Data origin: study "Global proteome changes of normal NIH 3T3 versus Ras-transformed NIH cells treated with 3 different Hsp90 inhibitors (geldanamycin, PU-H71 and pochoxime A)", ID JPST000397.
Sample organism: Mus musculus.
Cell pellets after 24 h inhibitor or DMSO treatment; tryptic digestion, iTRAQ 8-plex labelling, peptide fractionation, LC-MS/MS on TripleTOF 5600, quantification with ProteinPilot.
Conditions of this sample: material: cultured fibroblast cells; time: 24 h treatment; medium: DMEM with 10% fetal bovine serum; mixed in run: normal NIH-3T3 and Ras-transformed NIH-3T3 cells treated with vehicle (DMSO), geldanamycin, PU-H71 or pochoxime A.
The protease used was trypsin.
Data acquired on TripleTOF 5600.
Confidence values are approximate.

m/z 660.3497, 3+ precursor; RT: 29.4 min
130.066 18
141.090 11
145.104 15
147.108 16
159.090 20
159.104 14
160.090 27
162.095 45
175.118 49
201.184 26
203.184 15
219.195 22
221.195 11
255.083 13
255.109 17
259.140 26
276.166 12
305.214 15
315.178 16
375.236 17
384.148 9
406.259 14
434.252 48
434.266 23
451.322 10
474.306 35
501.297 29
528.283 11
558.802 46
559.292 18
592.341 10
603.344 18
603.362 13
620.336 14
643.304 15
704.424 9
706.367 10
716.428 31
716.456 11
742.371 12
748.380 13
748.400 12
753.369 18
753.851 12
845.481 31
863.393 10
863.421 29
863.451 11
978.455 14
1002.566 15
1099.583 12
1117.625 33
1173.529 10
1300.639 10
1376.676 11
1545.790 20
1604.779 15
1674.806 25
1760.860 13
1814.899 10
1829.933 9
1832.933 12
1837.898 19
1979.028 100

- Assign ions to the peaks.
  159.090 is imm W, 175.118 is y1, 259.140 is y2-NH3, 276.166 is y2, 305.214 is intact tag, 375.236 is y3, 406.259 is a1, 434.252 is b1, 474.306 is y4, 501.297 is y8²⁺, 558.802 is y9²⁺, 592.341 is a2, 603.344 is y5, 620.336 is b2, 716.428 is y6, 748.400 is b3, 753.369 is b9²⁺, 845.481 is y7, 863.421 is b4, 978.455 is b5, 1099.583 is y9-NH3, 1376.676 is b8, 1545.790 is y12, 1604.779 is b10, 1979.028 is precursor

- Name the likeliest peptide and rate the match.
  (+304.21)-EWQDDRELEVVTR, probability 90%

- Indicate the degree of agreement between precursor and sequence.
  Referenced to the computed m/z of 660.3427, the error is +10.6 ppm.

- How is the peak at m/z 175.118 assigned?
  What appears at m/z 175.118 is y1, namely the last residue (R), charge 1+.